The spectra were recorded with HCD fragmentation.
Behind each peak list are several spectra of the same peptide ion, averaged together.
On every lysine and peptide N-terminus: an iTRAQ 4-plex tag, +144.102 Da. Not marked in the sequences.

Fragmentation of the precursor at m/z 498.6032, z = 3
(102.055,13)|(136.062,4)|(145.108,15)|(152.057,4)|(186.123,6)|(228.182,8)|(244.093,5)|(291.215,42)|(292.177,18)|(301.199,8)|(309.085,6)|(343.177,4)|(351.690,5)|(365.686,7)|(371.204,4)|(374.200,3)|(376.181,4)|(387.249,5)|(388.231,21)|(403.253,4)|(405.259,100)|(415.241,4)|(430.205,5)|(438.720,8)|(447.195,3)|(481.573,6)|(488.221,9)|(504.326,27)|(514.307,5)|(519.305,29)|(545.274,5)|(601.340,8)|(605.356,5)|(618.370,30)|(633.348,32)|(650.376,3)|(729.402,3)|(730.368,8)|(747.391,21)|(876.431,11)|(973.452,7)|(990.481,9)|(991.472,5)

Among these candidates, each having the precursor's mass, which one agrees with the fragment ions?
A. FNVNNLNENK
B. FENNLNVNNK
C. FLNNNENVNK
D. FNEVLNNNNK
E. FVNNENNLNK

C

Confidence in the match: near certain
Annotated peaks: imm E 102.055, cleaved tag 145.108, int NE 244.093, y1 291.215, b1 292.177, b2-H2O 387.249, y2-NH3 388.231, b2 405.259, y3 504.326, b3 519.305, y8 2+ 545.274, y4-NH3 601.340, a4 605.356, y4 618.370, b4 633.348, b5-NH3 730.368, b5 747.391, b6 876.431, b7-NH3 973.452, b7 990.481, b7 isotope 991.472